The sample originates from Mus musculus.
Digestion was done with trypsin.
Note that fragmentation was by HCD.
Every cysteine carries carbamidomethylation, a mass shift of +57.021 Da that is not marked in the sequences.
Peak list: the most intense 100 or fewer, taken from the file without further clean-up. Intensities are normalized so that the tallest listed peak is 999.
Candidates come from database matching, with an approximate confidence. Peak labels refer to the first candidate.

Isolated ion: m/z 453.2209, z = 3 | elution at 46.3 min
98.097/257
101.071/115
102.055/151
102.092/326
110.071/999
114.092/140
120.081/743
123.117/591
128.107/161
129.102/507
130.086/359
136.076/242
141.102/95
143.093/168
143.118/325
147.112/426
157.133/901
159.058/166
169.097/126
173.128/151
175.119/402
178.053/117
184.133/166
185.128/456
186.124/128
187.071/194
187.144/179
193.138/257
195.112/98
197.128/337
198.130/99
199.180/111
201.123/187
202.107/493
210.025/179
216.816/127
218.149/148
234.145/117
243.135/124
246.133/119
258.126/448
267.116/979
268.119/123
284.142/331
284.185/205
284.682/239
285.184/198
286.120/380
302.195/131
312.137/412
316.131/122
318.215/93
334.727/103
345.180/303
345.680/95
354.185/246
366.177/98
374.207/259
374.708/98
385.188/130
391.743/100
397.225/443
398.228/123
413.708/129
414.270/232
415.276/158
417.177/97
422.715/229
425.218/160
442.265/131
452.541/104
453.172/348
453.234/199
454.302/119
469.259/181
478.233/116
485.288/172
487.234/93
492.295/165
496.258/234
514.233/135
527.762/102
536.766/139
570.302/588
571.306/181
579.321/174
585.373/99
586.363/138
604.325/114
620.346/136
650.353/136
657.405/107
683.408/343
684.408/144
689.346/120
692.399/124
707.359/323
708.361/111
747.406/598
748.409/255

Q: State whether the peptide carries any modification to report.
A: Yes. To be listed: an acetaldehyde adduct on the N-terminus.

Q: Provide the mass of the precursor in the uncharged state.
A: The calculation (m/z − 1.00728) × 3 returns 1356.641 Da.

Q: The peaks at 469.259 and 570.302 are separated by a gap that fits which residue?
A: The observed gap, 101.043, agrees with the residue mass of threonine (T), 101.048.

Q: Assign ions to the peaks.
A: y1 +R = 175.119; y3 +FF = 469.259; y4 +T = 570.302; y5 +H = 707.359; y5++ = 354.185; y6++ +H = 422.715; y7++ +E = 487.234; y8++ +V = 536.766; b2 +[Delta:H(2)C(2)]-VC = 286.120; b3 +V = 385.188; b4 +E = 514.233; y5-H2O = 689.346; y5-H2O++ = 345.180; y6-H2O++ = 413.708; y7-H2O++ = 478.233; y8-H2O++ = 527.762; a1 = 98.097; a2 = 258.126; int(VEH) = 366.177; imm E = 102.055; imm H = 110.071; imm F = 120.081; y5-H2O++ isotope = 345.680; y4 isotope = 571.306; y5 isotope = 708.361

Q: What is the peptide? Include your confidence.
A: [Delta:H(2)C(2)]-VCVEHHTFFR
Chance of being right: 0.90
Alternative assignments: none found

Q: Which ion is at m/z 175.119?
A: The annotation at m/z 175.119 is y1, which stands for the last residue (R), charge 1+.

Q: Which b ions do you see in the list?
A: b2, b3 and b4.

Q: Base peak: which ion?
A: m/z 110.071 is identified as imm H, representing the immonium ion of histidine.

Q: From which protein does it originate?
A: Band 4.1-like protein 3 (Epb41l3, Q9WV92), residues 387 to 396 (shared; other genes: 2).